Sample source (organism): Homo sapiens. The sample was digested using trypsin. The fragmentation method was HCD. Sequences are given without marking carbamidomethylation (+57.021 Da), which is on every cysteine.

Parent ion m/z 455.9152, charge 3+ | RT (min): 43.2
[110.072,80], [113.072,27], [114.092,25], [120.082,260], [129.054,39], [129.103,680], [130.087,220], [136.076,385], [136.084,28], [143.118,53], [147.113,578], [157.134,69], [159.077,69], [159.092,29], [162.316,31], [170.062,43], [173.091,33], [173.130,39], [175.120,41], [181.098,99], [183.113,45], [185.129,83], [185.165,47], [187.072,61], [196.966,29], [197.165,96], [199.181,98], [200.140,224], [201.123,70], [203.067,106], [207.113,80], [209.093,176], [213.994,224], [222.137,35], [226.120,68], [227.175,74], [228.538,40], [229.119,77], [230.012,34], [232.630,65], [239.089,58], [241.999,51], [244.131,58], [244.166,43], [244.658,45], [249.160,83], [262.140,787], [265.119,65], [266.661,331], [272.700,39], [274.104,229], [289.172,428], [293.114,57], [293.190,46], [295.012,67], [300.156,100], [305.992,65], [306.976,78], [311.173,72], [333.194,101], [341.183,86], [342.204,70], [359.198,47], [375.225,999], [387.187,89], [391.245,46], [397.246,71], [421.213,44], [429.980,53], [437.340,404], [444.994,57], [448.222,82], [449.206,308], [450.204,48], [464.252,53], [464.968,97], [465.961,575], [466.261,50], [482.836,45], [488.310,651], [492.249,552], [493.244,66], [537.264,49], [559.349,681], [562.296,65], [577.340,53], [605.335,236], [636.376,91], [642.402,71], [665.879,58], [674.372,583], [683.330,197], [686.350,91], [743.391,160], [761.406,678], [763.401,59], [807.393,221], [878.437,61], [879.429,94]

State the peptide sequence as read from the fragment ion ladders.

Charge 3+ and m/z 455.9152 put the neutral mass of the precursor at 1364.724 Da.

y-ion series, C-terminus onward, starting at 19.018 (water plus a proton):
y1 147.113: +128.095 = K
y2 262.140: +115.027 = D
y3 375.225: +113.085 = L/I
y4 488.310: +113.085 = L/I
y5 559.349: +71.039 = A
y6 674.372: +115.023 = D
y7 761.406: +87.034 = S
Final y -> MH+: 604.33 = a stretch of undetermined residues

b series, read from the N-terminus, beginning at a proton (1.007):
b2 200.140: +199.133 = a gap that could be A + K
b4 492.249: +292.109 = a gap that could be E + Y
b5 605.335: +113.086 = L/I
b7 807.393: +202.058 = a gap that could be A + M, or D + S
b8 878.437: +71.044 = A

Result: [gap 199.133][gap 292.109]LSDALLDK, incomplete where a mass is shown. L stands for leucine or isoleucine, which have the same mass.

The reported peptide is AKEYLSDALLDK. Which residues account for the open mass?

The gap of 199.133 is AK, calculated 199.132.
The gap of 292.109 is EY, calculated 292.106.
The peptide's calculated mass is 1364.719 Da.

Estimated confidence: 99%
Ion assignments:
129.10: y1-18
130.09: y1-17
136.08: imm. Y
147.11: y1
157.13: internal AL-28
159.08: internal DA-28
173.13: internal LS-28
183.11: b2-17
185.13: internal AL
187.07: internal DA
199.18: internal LL-28
200.14: b2
201.12: internal LS
203.07: internal SD
227.18: internal LL
229.12: internal LD
244.13: y2-18
244.66: y4^2
262.14: y2
265.12: internal EY-28
274.10: internal SDA
293.11: internal EY
300.16: internal DAL
311.17: b3-18
342.20: internal LLD
375.23: y3
387.19: internal LSDA
464.25: a4
488.31: y4
492.25: b4
559.35: y5
577.34: a5
605.34: b5
674.37: y6
743.39: y7-18
761.41: y7
807.39: b7
878.44: b8